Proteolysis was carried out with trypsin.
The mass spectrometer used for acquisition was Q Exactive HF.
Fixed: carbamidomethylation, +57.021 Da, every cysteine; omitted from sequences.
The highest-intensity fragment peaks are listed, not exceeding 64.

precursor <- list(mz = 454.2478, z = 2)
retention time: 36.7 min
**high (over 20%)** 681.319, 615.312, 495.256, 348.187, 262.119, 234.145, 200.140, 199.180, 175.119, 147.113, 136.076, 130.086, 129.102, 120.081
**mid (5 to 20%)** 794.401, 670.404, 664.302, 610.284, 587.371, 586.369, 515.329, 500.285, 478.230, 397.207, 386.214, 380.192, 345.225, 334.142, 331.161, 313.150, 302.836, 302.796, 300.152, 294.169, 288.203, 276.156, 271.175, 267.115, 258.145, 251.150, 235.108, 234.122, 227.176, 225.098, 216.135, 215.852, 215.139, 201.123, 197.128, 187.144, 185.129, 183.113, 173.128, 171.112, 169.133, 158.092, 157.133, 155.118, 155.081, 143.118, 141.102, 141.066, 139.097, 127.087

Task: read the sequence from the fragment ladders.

Precursor at m/z 454.2478 and 2+, hence neutral mass 906.481 Da.

For the y series, read from the C-terminus and start from water plus a proton (19.018):
y1 147.113: +128.095 = K
y2 234.145: +87.032 = S
y3 348.187: +114.042 = N
y4 495.256: +147.069 = F
y5 610.284: +115.028 = D
y6 681.319: +71.035 = A
y7 794.401: +113.082 = L/I
From the last y ion to the whole peptide (MH+): 113.09 = L/I

Match: LLADFNSK, calculated mass 906.481 Da. These steps cannot tell L from I.

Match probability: 0.99
Peak identities:
mz,ion
120.081,imm F
129.102,y1-H2O
130.086,y1-NH3
147.113,y1
157.133,int LA-CO
185.129,int LA
199.180,a2
216.135,y2-H2O
227.176,b2
234.122,int FN-CO
234.145,y2
262.119,int FN
331.161,y3-NH3
334.142,int ADF
348.187,y3
478.230,y4-NH3
495.256,y4
610.284,y5
681.319,y6
794.401,y7